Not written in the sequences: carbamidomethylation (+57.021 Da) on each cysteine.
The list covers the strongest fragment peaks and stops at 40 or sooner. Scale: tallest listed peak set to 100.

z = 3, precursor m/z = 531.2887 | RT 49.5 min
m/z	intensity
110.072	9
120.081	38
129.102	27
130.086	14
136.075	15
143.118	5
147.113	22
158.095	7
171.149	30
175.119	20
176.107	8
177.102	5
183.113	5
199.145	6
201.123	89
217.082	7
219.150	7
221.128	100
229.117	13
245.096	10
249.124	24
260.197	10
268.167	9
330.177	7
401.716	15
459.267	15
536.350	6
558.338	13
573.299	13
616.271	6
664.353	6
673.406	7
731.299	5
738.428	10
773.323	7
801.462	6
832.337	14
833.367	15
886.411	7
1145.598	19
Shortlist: {"TFVVSEQQHYILK": "99%"}
Elemental formula: C74H114N18O21; Theoretical neutral mass: 1590.8406 Da; Mass error: +2.3 ppm; Share of listed intensity explained: 55%; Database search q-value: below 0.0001; Order not shown by the fragments: T1-F2, S5-Q7, Y10-I11
Fragment matches:
m/z 147.113: y1
m/z 260.197: y2
m/z 536.350: y4
m/z 673.406: y5
m/z 801.462: y6
m/z 1145.598: y9
m/z 573.299: y9++
m/z 249.124: b2
m/z 129.102: y1-H2O
m/z 130.086: y1-NH3
m/z 330.177: b3-H2O
m/z 221.128: a2
m/z 171.149: internal VV-CO
m/z 199.145: internal VV
m/z 217.082: internal SE
m/z 110.072: H immonium
m/z 120.081: F immonium
m/z 136.075: Y immonium

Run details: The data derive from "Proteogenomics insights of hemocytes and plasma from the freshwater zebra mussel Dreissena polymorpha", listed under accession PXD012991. The sample was prepared from Dreissena polymorpha. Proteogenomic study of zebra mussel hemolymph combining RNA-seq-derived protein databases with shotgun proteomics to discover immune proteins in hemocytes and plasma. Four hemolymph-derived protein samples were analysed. The digesting enzyme was trypsin. Data acquired on Q Exactive.